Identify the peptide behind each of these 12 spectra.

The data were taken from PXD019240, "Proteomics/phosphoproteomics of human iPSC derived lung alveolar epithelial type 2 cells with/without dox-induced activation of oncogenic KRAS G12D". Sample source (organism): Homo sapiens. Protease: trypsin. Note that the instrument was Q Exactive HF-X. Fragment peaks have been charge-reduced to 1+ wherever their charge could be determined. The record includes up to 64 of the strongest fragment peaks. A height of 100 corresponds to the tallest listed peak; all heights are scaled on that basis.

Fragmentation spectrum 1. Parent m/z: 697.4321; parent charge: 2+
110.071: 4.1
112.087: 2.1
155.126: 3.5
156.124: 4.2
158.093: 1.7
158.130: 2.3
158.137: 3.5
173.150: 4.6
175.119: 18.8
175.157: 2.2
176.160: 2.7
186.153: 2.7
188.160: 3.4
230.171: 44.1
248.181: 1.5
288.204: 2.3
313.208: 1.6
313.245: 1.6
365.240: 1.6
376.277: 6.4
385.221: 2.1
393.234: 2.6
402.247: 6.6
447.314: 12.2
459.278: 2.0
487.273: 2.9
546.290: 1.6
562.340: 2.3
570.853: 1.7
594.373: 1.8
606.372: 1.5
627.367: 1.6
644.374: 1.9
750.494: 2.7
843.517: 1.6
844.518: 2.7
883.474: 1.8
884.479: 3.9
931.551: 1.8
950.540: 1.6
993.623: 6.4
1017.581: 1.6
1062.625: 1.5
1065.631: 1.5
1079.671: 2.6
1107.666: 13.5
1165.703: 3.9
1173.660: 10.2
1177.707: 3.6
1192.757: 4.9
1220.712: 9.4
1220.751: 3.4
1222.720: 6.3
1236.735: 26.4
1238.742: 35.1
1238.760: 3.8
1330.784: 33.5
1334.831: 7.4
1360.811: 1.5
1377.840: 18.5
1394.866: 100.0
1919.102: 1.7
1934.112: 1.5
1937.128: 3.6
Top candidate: (+229.16)-YK(+229.16)IENIR
Match confidence: very likely, 90%
Molecular formula: C58[13C]8H110N14[15N]2O16
Monoisotopic mass: 1392.8495 Da
Matched intensity: 18%
Cleavages seen: 5 of 6
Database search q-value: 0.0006
Neutral mass: 1392.850 Da
What each peak is:
y1	175.119
y2	288.204
y3	402.247
y5	644.374
b1	393.234
b2	750.494
y1-NH3	158.093
y3-NH3	385.221
a1	365.240
imm R-NH3	112.087
tag ion	230.171

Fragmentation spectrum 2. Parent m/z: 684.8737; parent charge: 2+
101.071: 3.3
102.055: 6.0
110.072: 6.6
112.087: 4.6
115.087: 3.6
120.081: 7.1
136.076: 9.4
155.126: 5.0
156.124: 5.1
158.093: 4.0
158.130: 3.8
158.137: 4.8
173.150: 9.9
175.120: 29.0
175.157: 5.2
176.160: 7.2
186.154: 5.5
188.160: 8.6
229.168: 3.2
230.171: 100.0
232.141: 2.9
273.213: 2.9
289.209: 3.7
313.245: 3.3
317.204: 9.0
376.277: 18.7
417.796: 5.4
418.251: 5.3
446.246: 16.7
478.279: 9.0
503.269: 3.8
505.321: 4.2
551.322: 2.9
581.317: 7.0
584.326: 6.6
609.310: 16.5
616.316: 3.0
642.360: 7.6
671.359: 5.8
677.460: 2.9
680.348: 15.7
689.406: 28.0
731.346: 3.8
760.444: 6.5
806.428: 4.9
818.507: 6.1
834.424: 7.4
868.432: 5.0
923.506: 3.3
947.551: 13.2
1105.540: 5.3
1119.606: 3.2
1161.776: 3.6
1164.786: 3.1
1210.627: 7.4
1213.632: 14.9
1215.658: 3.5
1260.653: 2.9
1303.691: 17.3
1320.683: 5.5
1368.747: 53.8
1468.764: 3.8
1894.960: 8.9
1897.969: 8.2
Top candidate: (+229.16)-SEYAPSEK(+229.16)
Match confidence: near certain, 99%
Molecular formula: C55[13C]8H99N11[15N]2O20
Monoisotopic mass: 1367.7338 Da
Matched intensity: 50%
Cleavages seen: 6 of 7
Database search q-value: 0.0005
Neutral mass: 1367.733 Da
What each peak is:
y1	376.277
y2	505.321
y4	689.406
y5	760.444
y6	923.506
b1	317.204
b2	446.246
b3	609.310
b4	680.348
a1	289.209
a2	418.251
a3	581.317
precursor	1368.747
imm E	102.055
imm Y	136.076
tag ion	230.171

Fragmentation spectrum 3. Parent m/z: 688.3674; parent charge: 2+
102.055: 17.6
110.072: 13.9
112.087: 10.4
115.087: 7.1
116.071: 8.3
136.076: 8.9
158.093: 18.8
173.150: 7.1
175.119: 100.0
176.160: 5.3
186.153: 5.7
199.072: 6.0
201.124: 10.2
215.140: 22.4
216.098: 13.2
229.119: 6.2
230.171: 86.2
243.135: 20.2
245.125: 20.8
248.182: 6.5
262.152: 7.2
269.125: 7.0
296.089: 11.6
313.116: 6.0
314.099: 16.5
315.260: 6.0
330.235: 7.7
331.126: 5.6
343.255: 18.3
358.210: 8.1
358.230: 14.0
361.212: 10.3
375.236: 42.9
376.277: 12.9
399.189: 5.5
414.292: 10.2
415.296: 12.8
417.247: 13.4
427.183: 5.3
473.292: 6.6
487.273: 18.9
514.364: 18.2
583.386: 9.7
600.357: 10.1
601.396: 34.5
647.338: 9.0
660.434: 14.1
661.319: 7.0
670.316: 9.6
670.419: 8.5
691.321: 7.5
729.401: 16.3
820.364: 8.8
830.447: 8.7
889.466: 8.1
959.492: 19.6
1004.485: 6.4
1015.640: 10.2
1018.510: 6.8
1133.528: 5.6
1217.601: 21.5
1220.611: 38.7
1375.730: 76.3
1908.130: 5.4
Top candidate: (+229.16)-QELETELER
Match confidence: near certain, 99%
Molecular formula: C55[13C]4H99N14[15N]O22
Monoisotopic mass: 1374.7194 Da
Matched intensity: 44%
Cleavages seen: 7 of 8
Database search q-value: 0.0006
Neutral mass: 1374.720 Da
What each peak is:
y1	175.119
y3	417.247
y5	647.338
y7	889.466
y8	1018.510
b1	358.230
b2	487.273
b3	600.357
b4	729.401
b5	830.447
b6	959.492
y1-NH3	158.093
a1	330.235
precursor	1375.730
imm E	102.055
imm R-NH3	112.087
tag ion	230.171

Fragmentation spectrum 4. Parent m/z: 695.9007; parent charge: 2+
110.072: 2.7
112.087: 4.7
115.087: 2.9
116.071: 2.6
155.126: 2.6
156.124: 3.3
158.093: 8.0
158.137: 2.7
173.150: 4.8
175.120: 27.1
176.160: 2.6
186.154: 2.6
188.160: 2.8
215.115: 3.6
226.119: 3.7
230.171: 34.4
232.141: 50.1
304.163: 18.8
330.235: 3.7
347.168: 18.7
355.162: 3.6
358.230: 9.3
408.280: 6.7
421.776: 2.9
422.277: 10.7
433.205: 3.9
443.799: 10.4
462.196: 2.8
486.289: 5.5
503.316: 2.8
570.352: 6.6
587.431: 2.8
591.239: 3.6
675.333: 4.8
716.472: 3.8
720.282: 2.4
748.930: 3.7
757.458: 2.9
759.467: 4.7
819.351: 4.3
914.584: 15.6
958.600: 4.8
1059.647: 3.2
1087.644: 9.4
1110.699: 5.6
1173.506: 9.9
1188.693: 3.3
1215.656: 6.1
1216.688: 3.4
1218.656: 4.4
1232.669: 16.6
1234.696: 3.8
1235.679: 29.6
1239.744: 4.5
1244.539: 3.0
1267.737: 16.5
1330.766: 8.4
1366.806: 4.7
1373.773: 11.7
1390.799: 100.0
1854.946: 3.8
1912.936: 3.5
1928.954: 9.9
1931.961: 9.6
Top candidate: (+229.16)-K(+229.16)ELEEER
Match confidence: very likely, 90%
Molecular formula: C54[13C]8H105N13[15N]2O20
Monoisotopic mass: 1389.7869 Da
Matched intensity: 39%
Cleavages seen: 5 of 6
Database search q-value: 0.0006
Neutral mass: 1389.787 Da
What each peak is:
y1	175.120
y2	304.163
y3	433.205
y5	675.333
b1	587.431
b2	716.472
b4	958.600
b5	1087.644
b6	1216.688
y1-NH3	158.093
a5	1059.647
a6	1188.693
precursor	1390.799
imm R-NH3	112.087
tag ion	230.171

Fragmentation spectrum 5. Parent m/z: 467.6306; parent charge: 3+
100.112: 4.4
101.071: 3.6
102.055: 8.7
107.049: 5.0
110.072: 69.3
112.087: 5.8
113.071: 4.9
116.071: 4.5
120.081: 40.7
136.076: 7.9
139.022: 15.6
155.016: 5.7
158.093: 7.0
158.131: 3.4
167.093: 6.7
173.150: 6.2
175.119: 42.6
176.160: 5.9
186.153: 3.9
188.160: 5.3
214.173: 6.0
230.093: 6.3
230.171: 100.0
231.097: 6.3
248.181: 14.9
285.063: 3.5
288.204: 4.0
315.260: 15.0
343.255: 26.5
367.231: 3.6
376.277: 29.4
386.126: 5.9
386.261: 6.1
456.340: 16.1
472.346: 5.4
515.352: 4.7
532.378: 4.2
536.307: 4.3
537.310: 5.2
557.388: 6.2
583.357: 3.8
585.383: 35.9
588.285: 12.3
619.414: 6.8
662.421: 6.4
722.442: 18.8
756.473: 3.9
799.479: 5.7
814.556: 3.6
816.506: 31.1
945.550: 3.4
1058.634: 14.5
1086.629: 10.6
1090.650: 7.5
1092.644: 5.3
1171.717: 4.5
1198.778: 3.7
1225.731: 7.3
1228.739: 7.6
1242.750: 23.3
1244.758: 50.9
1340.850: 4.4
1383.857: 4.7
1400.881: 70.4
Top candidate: (+229.16)-IIEHFK(+229.16)R
Match confidence: near certain, 99%
Molecular formula: C60[13C]8H111N15[15N]2O14
Monoisotopic mass: 1399.8705 Da
Matched intensity: 61%
Cleavages seen: 6 of 6
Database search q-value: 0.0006
Neutral mass: 1399.870 Da
What each peak is:
y1	175.119
y2	532.378
y4	816.506
y5	945.550
y6	1058.634
b1	343.255
b2	456.340
b3	585.383
b4	722.442
y1-NH3	158.093
y2-NH3	515.352
y3-NH3	662.421
y4-NH3	799.479
a1	315.260
a3	557.388
precursor	1400.881
imm E	102.055
imm H	110.072
imm R-NH3	112.087
imm F	120.081
tag ion	230.171

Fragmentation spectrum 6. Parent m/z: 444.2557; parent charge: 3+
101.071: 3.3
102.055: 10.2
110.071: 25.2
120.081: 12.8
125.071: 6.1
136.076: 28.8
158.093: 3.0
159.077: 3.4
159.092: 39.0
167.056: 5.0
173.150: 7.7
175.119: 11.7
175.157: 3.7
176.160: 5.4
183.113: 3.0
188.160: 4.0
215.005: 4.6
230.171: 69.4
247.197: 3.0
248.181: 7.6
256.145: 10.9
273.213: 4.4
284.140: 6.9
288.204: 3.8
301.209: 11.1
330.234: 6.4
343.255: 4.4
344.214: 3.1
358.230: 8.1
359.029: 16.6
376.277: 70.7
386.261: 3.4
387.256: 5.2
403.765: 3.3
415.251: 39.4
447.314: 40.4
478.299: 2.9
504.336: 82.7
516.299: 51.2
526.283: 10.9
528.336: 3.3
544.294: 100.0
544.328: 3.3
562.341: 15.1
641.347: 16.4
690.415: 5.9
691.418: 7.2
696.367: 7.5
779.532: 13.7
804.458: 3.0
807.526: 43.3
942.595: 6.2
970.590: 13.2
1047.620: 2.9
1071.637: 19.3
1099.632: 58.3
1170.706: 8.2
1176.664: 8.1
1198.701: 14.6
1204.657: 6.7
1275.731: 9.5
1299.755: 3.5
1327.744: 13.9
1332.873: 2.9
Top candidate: (+229.16)-AGGEPWGAK(+229.16)
Match confidence: near certain, 99%
Molecular formula: C55[13C]8H97N13[15N]2O16
Monoisotopic mass: 1329.7447 Da
Matched intensity: 57%
Cleavages seen: 8 of 8
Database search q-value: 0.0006
Neutral mass: 1329.745 Da
What each peak is:
y1	376.277
y2	447.314
y3	504.336
y4	690.415
b1	301.209
b2	358.230
b3	415.251
b4	544.294
b5	641.347
b4-H2O	526.283
a1	273.213
a2	330.234
a3	387.256
a4	516.299
internal-PW-CO	256.145
internal-PW	284.140
imm E	102.055
imm W	159.092
tag ion	230.171

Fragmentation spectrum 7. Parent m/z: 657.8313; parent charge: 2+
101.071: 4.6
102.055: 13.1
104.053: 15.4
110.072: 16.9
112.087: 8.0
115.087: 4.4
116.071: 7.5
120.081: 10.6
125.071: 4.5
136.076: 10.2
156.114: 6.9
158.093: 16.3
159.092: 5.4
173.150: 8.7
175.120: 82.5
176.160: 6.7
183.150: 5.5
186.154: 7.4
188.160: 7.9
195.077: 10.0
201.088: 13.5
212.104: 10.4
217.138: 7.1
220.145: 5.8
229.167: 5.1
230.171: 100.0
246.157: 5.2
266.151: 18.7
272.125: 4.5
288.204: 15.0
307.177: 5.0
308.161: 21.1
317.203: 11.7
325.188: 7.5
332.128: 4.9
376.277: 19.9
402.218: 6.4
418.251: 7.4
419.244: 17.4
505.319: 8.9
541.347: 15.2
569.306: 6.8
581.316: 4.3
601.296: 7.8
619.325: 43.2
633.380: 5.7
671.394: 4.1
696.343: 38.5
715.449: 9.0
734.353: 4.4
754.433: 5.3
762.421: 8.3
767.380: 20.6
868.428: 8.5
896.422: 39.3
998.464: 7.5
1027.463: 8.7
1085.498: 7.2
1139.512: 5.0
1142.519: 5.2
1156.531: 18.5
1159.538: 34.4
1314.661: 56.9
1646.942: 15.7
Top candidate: (+229.16)-STYDAEMLR
Match confidence: near certain, 99%
Molecular formula: C53[13C]4H92N13[15N]O19S
Monoisotopic mass: 1313.6488 Da
Matched intensity: 58%
Cleavages seen: 8 of 8
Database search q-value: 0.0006
Neutral mass: 1313.648 Da
What each peak is:
y1	175.120
y2	288.204
y3	419.244
y5	619.325
y6	734.353
y8	998.464
b1	317.203
b2	418.251
b3	581.316
b4	696.343
b5	767.380
b6	896.422
b7	1027.463
y1-NH3	158.093
y3-NH3	402.218
a6	868.428
precursor	1314.661
internal-AEM	332.128
imm E	102.055
imm M	104.053
imm R-NH3	112.087
imm Y	136.076
tag ion	230.171

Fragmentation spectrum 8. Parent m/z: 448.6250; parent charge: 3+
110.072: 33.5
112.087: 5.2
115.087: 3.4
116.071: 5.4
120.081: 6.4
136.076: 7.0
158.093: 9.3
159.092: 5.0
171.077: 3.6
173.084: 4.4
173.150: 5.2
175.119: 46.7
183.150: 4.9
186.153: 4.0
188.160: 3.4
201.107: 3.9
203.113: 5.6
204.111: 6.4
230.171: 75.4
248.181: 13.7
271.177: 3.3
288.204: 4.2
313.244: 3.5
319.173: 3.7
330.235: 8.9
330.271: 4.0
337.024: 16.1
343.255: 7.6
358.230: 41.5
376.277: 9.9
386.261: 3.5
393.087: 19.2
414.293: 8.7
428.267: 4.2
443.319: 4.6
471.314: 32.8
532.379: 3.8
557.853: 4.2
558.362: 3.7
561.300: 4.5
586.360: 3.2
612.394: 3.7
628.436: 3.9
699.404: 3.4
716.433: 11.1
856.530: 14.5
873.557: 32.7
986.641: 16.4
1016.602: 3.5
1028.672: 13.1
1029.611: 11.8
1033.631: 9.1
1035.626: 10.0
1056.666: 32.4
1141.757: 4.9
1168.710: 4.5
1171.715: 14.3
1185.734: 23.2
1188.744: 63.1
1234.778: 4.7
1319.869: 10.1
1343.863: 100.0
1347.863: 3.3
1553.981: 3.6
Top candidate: (+229.16)-QLPMK(+229.16)IR
Match confidence: near certain, 98%
Molecular formula: C55[13C]8H112N14[15N]2O13S
Monoisotopic mass: 1342.8525 Da
Matched intensity: 53%
Cleavages seen: 5 of 6
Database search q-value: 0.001
Neutral mass: 1342.853 Da
What each peak is:
y1	175.119
y2	288.204
y5	873.557
y6	986.641
b1	358.230
b2	471.314
b4	699.404
b5	1056.666
y1-NH3	158.093
y2-NH3	271.177
y3-NH3	628.436
y5-NH3	856.530
a1	330.235
a2	443.319
a5	1028.672
precursor	1343.863
internal-PMK(+229.16)	586.360
imm R-NH3	112.087
tag ion	230.171

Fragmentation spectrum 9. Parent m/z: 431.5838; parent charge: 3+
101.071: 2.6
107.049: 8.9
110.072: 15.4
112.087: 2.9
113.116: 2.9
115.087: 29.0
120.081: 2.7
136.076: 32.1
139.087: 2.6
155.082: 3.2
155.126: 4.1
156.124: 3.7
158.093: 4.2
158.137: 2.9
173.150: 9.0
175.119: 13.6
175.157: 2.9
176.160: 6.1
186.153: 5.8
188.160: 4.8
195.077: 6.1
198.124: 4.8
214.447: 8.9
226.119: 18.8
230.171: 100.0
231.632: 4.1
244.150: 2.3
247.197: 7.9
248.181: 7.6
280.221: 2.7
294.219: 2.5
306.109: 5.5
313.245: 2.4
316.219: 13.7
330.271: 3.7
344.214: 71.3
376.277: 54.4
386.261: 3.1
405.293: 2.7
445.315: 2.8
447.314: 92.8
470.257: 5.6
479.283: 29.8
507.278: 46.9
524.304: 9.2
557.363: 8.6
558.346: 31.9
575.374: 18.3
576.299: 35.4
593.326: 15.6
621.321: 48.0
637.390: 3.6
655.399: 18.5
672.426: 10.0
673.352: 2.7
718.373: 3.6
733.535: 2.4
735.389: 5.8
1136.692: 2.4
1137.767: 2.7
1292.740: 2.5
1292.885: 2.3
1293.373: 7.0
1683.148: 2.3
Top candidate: (+229.16)-NYNPQAK(+229.16)
Match confidence: near certain, 99%
Molecular formula: C52[13C]8H95N13[15N]2O16
Monoisotopic mass: 1291.7290 Da
Matched intensity: 70%
Cleavages seen: 6 of 6
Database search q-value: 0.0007
Neutral mass: 1291.730 Da
What each peak is:
y1	376.277
y2	447.314
y3	575.374
y4	672.426
b1	344.214
b2	507.278
b3	621.321
b4	718.373
y3-H2O	557.363
y3-NH3	558.346
y4-NH3	655.399
a1	316.219
a2	479.283
a3	593.326
precursor	1292.740
internal-PQ-CO	198.124
internal-PQ	226.119
imm Q	101.071
imm Y	136.076
tag ion	230.171

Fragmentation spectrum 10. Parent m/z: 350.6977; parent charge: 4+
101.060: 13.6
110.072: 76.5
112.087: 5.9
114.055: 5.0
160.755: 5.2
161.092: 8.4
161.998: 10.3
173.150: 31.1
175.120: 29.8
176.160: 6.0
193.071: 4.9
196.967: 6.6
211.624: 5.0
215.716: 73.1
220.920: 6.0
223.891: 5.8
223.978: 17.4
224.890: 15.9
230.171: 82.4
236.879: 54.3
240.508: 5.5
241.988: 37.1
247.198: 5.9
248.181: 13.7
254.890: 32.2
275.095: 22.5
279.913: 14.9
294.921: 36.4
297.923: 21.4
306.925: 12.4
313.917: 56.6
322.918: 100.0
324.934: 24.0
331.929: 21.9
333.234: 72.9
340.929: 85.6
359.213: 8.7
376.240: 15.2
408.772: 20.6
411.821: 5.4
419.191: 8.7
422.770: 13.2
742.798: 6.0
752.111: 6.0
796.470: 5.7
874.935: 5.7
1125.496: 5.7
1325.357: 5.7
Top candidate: (+229.16)-EQK(+229.16)HEDR
Match confidence: very likely, 90%
Molecular formula: C53[13C]8H100N16[15N]2O19
Monoisotopic mass: 1398.7621 Da
Matched intensity: 20%
Cleavages seen: 4 of 6
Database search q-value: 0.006
Neutral mass: 1398.762 Da
What each peak is:
y1	175.120
y3	419.191
b1	359.213
b3++	422.770
imm H	110.072
imm R-NH3	112.087
tag ion	230.171

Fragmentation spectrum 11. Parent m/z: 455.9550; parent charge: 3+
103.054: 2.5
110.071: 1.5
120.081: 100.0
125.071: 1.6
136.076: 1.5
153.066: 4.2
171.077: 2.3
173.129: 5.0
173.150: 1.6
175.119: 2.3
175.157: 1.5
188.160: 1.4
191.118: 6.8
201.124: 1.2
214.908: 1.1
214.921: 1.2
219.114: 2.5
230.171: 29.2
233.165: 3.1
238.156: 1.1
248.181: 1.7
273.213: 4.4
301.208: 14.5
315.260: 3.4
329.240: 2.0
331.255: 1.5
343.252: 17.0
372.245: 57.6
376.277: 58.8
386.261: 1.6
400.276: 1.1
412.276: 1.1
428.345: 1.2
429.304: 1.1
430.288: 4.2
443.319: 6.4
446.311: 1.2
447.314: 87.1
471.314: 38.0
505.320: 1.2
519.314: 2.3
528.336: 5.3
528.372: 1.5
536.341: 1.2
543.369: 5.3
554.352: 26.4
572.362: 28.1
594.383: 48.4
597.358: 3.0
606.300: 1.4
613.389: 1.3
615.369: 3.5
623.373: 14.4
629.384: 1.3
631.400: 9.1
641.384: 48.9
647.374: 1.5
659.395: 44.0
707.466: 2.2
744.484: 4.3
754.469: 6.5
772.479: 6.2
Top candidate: (+229.16)-AAVTSLFAK(+229.16)
Match confidence: near certain, 99%
Molecular formula: C58[13C]8H110N12[15N]2O16
Monoisotopic mass: 1364.8433 Da
Matched intensity: 86%
Cleavages seen: 8 of 8
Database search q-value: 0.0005
Neutral mass: 1364.843 Da
What each peak is:
y1	376.277
y2	447.314
y3	594.383
y4	707.466
b1	301.208
b2	372.245
b3	471.314
b4	572.362
b5	659.395
b6	772.479
y2-H2O	429.304
y2-NH3	430.288
b4-H2O	554.352
b5-H2O	641.384
b6-H2O	754.469
a1	273.213
a3	443.319
a5	631.400
a6	744.484
internal-VT-CO	173.129
internal-FA-CO	191.118
internal-VT	201.124
internal-FA	219.114
imm F	120.081
tag ion	230.171

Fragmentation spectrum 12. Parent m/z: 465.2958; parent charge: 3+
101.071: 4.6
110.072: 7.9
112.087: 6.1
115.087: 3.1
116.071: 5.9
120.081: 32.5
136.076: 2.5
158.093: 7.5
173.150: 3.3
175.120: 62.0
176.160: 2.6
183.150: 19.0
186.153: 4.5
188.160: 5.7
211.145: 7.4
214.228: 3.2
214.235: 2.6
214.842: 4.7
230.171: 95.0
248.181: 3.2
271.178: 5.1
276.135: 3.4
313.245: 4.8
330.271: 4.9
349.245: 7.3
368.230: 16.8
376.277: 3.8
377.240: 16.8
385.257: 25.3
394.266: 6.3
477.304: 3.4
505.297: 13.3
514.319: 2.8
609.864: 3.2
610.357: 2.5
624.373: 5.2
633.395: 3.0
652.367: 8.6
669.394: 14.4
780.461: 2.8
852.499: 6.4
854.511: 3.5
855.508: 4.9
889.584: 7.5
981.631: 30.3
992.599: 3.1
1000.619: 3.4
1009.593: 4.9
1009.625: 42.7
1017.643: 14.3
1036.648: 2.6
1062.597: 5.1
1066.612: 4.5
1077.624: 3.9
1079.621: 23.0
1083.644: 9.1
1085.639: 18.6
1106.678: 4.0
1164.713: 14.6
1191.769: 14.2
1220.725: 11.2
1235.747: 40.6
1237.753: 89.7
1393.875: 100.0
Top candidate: (+229.16)-FQFK(+229.16)PIR
Match confidence: near certain, 99%
Molecular formula: C62[13C]8H110N14[15N]2O13
Monoisotopic mass: 1392.8647 Da
Matched intensity: 58%
Cleavages seen: 6 of 6
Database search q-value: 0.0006
Neutral mass: 1392.866 Da
What each peak is:
y1	175.120
y3	385.257
y5	889.584
y6	1017.643
b1	377.240
b2	505.297
b3	652.367
b4	1009.625
b5	1106.678
y1-NH3	158.093
y2-NH3	271.178
y3-NH3	368.230
y6-NH3	1000.619
b4-NH3	992.599
a1	349.245
a2	477.304
a3	624.373
a4	981.631
precursor	1393.875
internal-QFK(+229.16)	633.395
imm Q	101.071
imm R-NH3	112.087
imm F	120.081
tag ion	230.171